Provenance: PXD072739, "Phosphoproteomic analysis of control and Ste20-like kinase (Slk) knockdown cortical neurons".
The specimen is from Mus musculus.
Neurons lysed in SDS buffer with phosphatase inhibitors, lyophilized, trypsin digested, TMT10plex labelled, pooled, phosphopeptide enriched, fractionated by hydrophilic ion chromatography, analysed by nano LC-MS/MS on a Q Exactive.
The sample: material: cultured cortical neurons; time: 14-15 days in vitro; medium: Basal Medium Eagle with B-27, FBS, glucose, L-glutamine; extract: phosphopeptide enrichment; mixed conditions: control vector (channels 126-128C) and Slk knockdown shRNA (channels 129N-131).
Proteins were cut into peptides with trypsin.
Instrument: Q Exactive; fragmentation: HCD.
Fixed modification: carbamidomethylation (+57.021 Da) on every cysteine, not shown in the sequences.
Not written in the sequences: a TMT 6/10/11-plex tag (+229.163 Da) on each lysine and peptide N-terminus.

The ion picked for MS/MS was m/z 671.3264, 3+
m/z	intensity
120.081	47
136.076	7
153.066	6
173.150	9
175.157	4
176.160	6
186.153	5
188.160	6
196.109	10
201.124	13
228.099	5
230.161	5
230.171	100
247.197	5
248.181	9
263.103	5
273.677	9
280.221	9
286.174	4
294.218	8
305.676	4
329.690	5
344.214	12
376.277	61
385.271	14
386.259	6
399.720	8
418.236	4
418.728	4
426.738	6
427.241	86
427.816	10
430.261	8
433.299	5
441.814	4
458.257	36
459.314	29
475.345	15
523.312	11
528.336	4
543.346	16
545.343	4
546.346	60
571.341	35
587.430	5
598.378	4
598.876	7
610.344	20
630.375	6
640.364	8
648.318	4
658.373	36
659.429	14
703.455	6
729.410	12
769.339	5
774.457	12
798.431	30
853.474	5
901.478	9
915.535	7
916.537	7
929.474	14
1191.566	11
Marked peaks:
tag ion: 230.171
y1: 376.277
y3-CH4SO: 546.346
F immonium: 120.081
b2: 458.257
b4: 658.373
b3: 571.341
b6-H3PO4: 798.431
y2-CH4SO: 459.314
y3: 610.344
a3: 543.346
b7-H3PO4: 929.474
y4-CH4SO: 659.429
b5: 729.410
y5-CH4SO: 774.457
b1: 344.214
y2: 523.312
b9-H3PO4: 1191.566
y3-CH4SO++: 273.677
a2: 430.261
b4-H2O: 640.364
a4: 630.375
y3++: 305.676
Putative peptide: NNLSAS(ph)MFDLSM(ox)K
Reliability: secure, 99%
Competing matches: none
Molecular formula: C77[13C]8H141N18[15N]2O29PS2
Precursor error: +0.6 ppm
Bond coverage: 8 of 12
Organism: Mus musculus
Residues the ladder does not order: S6-L10